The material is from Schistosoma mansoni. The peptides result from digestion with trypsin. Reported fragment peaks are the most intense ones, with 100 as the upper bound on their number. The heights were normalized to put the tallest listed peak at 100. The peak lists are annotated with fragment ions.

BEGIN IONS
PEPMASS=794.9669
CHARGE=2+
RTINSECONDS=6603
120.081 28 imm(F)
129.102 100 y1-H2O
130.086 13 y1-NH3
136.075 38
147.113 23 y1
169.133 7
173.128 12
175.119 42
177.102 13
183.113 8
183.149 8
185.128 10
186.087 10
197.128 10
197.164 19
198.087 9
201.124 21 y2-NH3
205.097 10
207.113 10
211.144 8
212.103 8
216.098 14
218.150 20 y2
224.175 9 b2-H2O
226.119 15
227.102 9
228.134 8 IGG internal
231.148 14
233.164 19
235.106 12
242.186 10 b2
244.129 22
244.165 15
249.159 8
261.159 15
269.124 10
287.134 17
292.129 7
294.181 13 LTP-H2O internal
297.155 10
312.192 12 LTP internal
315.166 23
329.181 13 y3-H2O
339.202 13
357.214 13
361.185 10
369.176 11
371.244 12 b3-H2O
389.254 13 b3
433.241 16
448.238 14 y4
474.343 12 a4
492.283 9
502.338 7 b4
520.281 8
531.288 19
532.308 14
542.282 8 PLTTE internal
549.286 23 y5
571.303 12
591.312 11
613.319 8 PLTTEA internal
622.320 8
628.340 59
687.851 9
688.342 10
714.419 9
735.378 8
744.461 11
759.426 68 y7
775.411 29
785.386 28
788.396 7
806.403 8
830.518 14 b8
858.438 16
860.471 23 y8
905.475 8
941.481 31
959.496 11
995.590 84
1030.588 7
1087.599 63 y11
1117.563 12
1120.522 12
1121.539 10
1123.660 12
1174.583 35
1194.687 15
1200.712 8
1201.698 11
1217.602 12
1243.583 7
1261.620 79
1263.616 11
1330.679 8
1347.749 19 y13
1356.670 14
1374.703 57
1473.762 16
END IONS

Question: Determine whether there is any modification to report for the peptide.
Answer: Nope.

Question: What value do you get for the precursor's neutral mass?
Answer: 1587.919 Da, the result of (m/z minus 1.00728) times 2.

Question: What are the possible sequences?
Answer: KLFIGGLTPLTTEAK
Certainty: confident

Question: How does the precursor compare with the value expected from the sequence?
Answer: The theoretical m/z is 794.9691, which gives an error of -2.7 ppm.

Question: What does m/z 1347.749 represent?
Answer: For m/z 1347.749, the assignment is y13: the last 13 residues (FIGGLTPLTTEAK), charge 1+.

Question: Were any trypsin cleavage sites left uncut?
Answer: 1, on the C-terminal side of K1.

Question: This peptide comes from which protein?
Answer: Putative heterogeneous nuclear ribonucleoprotein (A0A3Q0KG14), residues 18 to 32.